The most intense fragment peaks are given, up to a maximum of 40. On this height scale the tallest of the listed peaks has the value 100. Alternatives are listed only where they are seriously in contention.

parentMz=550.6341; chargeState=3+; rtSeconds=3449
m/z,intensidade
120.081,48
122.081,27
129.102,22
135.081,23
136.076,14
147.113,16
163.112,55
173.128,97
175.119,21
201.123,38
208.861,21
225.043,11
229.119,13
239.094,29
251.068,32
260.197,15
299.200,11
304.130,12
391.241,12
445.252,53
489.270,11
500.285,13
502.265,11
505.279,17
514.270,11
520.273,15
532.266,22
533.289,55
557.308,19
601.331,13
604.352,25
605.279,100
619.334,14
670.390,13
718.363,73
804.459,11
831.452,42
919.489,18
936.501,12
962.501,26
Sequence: SILGFGLMILC(cam)GVNR [0.99]
Modifications: carbamidomethylation on C11
Formula: C73H124N20O19S2
Calculated mass: 1648.8793 Da
Error: +0.7 ppm
Matched intensity: 50%
Bond coverage: 7 of 14
Precursor neutral mass: 1648.880 Da
Order taken from the database: S1-I2, L3-L7, G12-N14
Identified fragments: y1 +R = 175.119 | y4 +GVN = 445.252 | y5 +C(cam) = 605.279 | y6 +L = 718.363 | y7 +I = 831.452 | y8 +M = 962.501 | b2 +SI = 201.123 | b5-H2O = 500.285 | b6-H2O = 557.308 | b7-H2O = 670.390 | a2 = 173.128 | immonium F = 120.081

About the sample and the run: The sample originates from Pocillopora acuta. The protease here was trypsin. Instrument: Q Exactive HF; fragmentation: HCD.